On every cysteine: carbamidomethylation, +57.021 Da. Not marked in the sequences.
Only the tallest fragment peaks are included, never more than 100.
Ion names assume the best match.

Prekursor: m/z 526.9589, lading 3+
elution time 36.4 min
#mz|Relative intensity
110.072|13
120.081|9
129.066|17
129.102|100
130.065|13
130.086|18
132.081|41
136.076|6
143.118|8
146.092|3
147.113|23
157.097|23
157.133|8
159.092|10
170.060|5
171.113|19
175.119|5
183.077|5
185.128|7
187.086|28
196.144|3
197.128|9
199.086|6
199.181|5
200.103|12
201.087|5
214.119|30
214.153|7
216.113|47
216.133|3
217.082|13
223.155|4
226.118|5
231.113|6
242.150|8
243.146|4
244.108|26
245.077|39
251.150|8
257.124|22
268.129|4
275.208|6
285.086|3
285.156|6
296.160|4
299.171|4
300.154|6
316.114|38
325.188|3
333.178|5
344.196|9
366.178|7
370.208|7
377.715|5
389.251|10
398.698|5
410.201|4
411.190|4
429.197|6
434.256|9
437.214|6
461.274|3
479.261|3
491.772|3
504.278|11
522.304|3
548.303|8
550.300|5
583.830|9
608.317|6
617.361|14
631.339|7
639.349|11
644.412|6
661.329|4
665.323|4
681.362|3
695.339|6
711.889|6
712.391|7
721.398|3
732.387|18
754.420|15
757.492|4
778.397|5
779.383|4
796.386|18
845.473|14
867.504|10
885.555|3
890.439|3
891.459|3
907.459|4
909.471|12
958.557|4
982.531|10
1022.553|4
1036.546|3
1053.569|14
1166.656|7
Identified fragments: 147.113 (y1), 275.208 (y2), 389.251 (y3), 504.278 (y4), 617.361 (y5), 754.420 (y6), 377.715 (y6 2+), 867.504 (y7), 434.256 (y7 2+), 982.531 (y8), 491.772 (y8 2+), 1053.569 (y9), 1166.656 (y10), 583.830 (y10 2+), 711.889 (y13 2+), 157.097 (b1), 214.119 (b2), 285.156 (b3), 130.086 (y1-NH3), 1036.546 (y9-NH3), 639.349 (y11-NH3 2+), 695.339 (b7-NH3), 129.102 (a1), 257.124 (internal-GAQ), 300.154 (internal-LAD), 366.178 (internal-DLH), 370.208 (internal-GAQL), 437.214 (internal-ADLH), 479.261 (internal-DLHL), 110.072 (immonium H), 712.391 (y13 2+ isotope)
Matches:
1) [Carbamyl]-LGAQLADLHLDNKK, high
Chemical formula: C68H115N21O22
Monoisotopic mass: 1577.8526 Da
Matched intensity: 40%
Organism: Homo sapiens
Stretches of unproven order: none

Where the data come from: This one is from Homo sapiens. The sample: material: lung tissue; clinical group: lung squamous cell carcinoma tumor; method: label-free LC-MS/MS, Q Exactive, basic reversed-phase fractionation; fraction: bRPLC fraction 10. The protease used was trypsin. Fragmentation was carried out by HCD.